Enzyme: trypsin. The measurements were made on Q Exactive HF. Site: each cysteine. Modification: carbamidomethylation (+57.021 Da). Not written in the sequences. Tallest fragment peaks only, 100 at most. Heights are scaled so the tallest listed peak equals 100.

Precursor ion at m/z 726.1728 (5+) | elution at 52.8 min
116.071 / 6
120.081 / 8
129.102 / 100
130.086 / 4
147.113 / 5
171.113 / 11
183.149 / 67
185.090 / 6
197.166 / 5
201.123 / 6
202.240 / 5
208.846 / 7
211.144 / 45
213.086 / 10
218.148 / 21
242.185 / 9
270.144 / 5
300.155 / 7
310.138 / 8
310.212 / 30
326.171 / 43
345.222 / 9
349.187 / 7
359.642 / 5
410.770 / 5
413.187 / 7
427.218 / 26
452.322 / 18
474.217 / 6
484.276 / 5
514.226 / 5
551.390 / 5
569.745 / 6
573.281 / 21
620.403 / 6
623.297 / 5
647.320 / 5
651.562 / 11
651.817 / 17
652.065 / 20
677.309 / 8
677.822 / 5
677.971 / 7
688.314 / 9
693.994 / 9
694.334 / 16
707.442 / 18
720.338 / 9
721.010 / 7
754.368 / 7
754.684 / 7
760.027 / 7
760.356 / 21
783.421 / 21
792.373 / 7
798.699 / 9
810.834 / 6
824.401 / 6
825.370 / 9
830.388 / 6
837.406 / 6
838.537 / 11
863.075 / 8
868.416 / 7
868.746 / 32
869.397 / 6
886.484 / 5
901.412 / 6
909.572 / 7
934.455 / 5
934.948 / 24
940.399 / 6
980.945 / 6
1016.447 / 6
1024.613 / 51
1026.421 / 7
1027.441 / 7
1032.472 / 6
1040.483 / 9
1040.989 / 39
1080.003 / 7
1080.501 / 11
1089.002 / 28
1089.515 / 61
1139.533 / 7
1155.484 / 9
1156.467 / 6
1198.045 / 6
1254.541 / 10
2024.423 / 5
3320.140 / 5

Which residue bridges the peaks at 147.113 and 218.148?
The peaks are 71.035 apart, matching alanine (A) with residue mass 71.037.

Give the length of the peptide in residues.
Length: 34 residues.

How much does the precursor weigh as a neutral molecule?
In daltons, 3625.828, from (m/z − 1.00728) × 5.

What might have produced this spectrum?
KIPIVSSLADPLDTPPDSKEGIVVESNHDSHMAK (confidence 99%)

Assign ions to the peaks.
  129.102 y1-H2O+
  1024.613 b10+
  326.171 internal DPL
  310.212 internal PIV
  1089.002 y20++
  427.218 internal PLDT
  218.148 y2+
  573.281 y5+
  707.442 b7-H2O+
  452.322 b4+
  694.334 y19+++ M+1
  838.537 b8+
  1080.501 y20-NH3++
  1254.541 y11+
  242.185 b2+
  825.370 y7+
  1040.483 y19++
  693.994 y19+++
  688.314 y6+
  1155.484 y10+
  310.138 internal PPD
  677.309 y12++
  413.187 y7++
  868.416 y24+++
  300.155 internal LAD
  909.572 b9+
  349.187 y3+
  760.027 y21+++
  1080.003 y20-H2O++
  1139.533 y21++
  620.403 b6-H2O+
  201.123 y2-NH3+
  551.390 b5+
  623.297 y17+++
  484.276 internal PIVSS
  410.770 b8-H2O++
  147.113 y1+
  934.455 y17++
  130.086 y1-NH3+

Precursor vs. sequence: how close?
By calculation the m/z is 726.1732, which means an error of -0.6 ppm.